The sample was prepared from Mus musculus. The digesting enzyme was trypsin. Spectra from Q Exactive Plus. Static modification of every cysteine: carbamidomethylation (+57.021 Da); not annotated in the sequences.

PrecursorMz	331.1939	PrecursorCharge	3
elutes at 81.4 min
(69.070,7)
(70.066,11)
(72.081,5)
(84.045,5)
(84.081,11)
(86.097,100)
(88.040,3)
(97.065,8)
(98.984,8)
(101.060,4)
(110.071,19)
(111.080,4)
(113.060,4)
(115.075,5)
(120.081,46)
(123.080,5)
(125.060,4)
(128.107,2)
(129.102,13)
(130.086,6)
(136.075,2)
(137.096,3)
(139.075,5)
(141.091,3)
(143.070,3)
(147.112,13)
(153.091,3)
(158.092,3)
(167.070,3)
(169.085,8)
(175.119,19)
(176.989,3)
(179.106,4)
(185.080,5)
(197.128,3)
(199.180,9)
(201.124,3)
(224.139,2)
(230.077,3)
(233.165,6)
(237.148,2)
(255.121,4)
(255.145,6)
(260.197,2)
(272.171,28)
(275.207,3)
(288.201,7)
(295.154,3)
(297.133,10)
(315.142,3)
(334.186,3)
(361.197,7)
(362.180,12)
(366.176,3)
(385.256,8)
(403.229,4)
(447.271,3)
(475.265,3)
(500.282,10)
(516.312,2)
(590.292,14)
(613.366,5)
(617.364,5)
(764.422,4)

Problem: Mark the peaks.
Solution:
86.097  immonium L/I
272.171  y2
110.071  immonium H
175.119  y1
590.292  b5-NH3
362.180  b3-NH3
70.066  immonium P
500.282  y4
385.256  y3
361.197  b3-H2O
255.145  y2-NH3
84.045  immonium Q-NH3
613.366  y5
88.040  immonium D
295.154  b5-H2O++
475.265  b4-NH3
158.092  y1-NH3
366.176  internal-HID
224.139  b2-H2O

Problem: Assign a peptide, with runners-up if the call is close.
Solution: QIHIDIPR (99%)

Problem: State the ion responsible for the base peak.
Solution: m/z 86.097 is assigned as immonium L/I, that is, the immonium ion of leucine or isoleucine.

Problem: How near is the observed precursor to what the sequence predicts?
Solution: Error in ppm: -1.2 (calculated m/z 331.1943).

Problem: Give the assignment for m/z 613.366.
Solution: It is y5 at m/z 613.366: the last 5 residues (IDIPR), charge 1+.